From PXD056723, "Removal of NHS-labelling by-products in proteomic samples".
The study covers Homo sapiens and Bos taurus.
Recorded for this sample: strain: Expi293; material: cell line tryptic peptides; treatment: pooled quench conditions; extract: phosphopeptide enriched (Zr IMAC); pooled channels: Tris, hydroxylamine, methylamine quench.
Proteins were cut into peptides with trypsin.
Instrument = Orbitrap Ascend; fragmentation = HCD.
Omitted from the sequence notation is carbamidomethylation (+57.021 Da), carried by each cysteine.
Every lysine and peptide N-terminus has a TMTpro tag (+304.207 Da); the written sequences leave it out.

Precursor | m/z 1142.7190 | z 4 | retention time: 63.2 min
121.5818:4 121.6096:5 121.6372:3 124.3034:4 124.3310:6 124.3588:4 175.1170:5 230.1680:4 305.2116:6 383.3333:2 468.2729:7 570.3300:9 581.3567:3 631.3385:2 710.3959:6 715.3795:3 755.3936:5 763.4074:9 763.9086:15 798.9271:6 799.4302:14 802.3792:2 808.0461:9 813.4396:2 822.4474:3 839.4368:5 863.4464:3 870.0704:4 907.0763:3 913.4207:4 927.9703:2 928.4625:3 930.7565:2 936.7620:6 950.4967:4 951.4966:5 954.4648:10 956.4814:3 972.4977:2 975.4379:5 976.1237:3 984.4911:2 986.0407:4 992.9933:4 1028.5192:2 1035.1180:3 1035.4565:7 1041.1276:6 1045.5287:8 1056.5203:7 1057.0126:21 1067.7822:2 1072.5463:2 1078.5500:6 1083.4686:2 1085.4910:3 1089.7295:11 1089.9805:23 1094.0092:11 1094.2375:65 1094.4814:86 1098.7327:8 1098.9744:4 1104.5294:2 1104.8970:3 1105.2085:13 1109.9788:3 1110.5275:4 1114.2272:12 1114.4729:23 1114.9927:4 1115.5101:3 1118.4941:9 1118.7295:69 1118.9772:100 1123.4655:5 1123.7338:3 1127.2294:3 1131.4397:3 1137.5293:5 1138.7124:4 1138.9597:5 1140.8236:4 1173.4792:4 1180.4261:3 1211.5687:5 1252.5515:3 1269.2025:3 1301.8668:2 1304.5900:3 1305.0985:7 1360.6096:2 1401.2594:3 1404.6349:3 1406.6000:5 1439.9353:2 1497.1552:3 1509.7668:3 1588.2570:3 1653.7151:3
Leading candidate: YLEEDNS(+79.97)DES(+79.97)DAEGEHGDGAEEEAPPAGPRPGPEPAGLGR
Est. probability: 0.90
Modified residues: phosphorylation on S7 and phosphorylation on S10
Formula: C177[13C]7H278N50[15N]2O80P2
Theoretical neutral mass: 4566.8935 Da
Precursor error: -10.2 ppm
Intensity explained: 14%
Backbone bonds with an ion: 13 of 39
Source protein: Protein unc-93 homolog B1 (UNC93B1, Q9H1C4)
Position in protein: 541-580
Organism: Homo sapiens
Neutral mass: 4566.847 Da
Identified fragments: y1 175.1170; y6 570.3300; y10 950.4967; y16++ 763.4074; y17++ 798.9271; y18++ 863.4464; y19++ 927.9703; y22++ 1056.5203; b1 468.2729; b2 581.3567; b3 710.3959; b4 839.4368; b5 954.4648; b7-H3PO4 1137.5293; b8-H3PO4 1252.5515; whole tag 305.2116; y16++ 13C 763.9086; y10 13C 951.4966